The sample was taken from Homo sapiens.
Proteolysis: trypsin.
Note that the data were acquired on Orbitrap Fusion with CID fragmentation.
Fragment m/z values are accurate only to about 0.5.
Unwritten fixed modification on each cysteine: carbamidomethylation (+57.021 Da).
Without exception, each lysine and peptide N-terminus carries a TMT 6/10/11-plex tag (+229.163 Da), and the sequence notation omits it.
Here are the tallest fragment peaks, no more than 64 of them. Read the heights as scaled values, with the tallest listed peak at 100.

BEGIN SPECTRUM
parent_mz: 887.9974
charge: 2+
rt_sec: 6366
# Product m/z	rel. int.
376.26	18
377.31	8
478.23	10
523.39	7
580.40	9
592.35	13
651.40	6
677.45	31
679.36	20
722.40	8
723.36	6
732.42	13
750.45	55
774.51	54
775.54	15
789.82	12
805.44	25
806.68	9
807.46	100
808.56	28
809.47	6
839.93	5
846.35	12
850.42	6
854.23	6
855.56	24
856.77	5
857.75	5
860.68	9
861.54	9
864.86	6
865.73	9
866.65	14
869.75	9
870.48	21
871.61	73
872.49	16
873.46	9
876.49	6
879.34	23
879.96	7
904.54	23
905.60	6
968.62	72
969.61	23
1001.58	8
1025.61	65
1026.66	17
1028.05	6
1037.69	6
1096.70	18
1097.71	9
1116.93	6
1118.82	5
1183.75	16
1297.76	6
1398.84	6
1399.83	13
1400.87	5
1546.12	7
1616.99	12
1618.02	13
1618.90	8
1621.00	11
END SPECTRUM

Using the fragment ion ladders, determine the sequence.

For precursor m/z 887.9974 and charge 2+: neutral mass 1773.980 Da.

y ions read from the C-terminal end; the starting point is water plus a proton (19.018):
y1 376.26: +357.24 = K(+229.16)
y2 523.39: +147.13 = F
y3 580.40: +57.01 = G
y4 677.45: +97.05 = P
y5 774.51: +97.06 = P
y6 871.61: +97.10 = P
y7 968.62: +97.01 = P
y8 1025.61: +56.99 = G
y9 1096.70: +71.09 = A
y10 1183.75: +87.05 = S
y11 1297.76: +114.01 = N
y12 1398.84: +101.08 = T
From: last y ion; to: whole peptide (MH+); difference: 376.15 = F with the terminal +229.16

Here is the b series, read from the N-terminus and starting from a proton (1.007):
b1 377.31: +376.30 = F with the terminal +229.16
b2 478.23: +100.92 = T
b3 592.35: +114.12 = N
b4 679.36: +87.01 = S
b5 750.45: +71.09 = A
b6 807.46: +57.01 = G
b7 904.54: +97.08 = P
b8 1001.58: +97.04 = P
b? 1399.83: +398.25 = unidentified residues
What is left from the last b ion to MH+ less water: 357.15 = K(+229.16)

matched_peptide = FTNSAGPPPPGFK; calculated_mass = 1773.982 Da.

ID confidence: near certain
Peak annotations: b6 at 807.46, y6 at 871.61, y7 at 968.62, y8 at 1025.61, b5 at 750.45, y5 at 774.51, y4 at 677.45, b6 M+1 at 808.56, p-H2O 2+ at 879.34, b7 at 904.54, y7 M+1 at 969.61, b4 at 679.36, y1 at 376.26, y9 at 1096.70, y8 M+1 at 1026.66, y6 M+1 at 872.49, y10 at 1183.75, y5 M+1 at 775.54, b5-H2O at 732.42, b3 at 592.35, b12 at 1399.83, b2 at 478.23, y9 M+1 at 1097.71, y3 at 580.40, b8 at 1001.58, b1 at 377.31, a5 at 722.40, y2 at 523.39, a7 at 876.49, y12 at 1398.84, a4 at 651.40, b7 M+1 at 905.60, y11 at 1297.76, b12 M+1 at 1400.87